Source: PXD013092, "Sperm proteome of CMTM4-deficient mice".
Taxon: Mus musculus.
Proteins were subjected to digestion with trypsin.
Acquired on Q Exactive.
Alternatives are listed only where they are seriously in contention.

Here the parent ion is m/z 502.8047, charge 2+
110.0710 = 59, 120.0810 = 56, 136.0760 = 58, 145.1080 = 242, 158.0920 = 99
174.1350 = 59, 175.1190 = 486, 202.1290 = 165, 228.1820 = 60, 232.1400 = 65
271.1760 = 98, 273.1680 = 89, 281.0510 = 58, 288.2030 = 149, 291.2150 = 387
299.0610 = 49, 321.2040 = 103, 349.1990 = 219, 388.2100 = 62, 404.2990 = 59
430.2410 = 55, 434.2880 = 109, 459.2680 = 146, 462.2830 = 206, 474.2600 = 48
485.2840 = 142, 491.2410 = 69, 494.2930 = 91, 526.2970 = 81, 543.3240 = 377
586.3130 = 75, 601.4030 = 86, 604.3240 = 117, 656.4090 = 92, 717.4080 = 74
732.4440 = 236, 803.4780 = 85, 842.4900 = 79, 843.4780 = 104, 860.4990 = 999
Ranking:
1. (itraq4)-GFLPASLR (98%)
Mods: an iTRAQ 4-plex tag on the N-terminus
Monoisotopic mass: 1003.5937 Da
Error: +1.2 ppm
Share of listed intensity explained: 47%
Backbone bonds with an ion: 5 of 7
Neutral mass: 1003.595 Da
Order not fixed by the main ion series: P4-S6
Peak identities:
y1: 175.1190
y2: 288.2030
y5: 543.3240
y6: 656.4090
y7: 803.4780
b1: 202.1290
b2: 349.1990
b3: 462.2830
b6: 717.4080
y1-NH3: 158.0920
y2-NH3: 271.1760
y5-NH3: 526.2970
a1: 174.1350
a2: 321.2040
a3: 434.2880
p-NH3++: 494.2930
immonium F: 120.0810
tag ion: 145.1080